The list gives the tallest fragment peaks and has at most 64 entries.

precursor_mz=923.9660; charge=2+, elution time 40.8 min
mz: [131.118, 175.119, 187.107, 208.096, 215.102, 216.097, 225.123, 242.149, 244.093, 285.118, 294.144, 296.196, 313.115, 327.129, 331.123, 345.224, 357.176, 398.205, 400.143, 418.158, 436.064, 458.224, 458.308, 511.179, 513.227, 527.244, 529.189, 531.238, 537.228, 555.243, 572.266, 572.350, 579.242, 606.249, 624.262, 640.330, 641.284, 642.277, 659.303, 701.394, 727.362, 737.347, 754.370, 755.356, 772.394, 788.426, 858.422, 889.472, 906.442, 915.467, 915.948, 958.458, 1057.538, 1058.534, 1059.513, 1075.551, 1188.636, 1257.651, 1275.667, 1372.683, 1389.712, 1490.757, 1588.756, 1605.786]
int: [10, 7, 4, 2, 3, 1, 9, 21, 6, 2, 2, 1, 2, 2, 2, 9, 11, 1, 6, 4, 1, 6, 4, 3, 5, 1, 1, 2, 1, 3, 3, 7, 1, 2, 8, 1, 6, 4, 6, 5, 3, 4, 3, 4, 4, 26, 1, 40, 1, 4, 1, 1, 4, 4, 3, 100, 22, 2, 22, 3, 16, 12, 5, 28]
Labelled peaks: none
Best hit: unassigned
Neutral mass: 1845.917 Da

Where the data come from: Sample details: material: salivary glands (mature females); extract: soluble protein, trypsin digest. The proteins had been digested by trypsin. Instrument: Q Exactive Plus.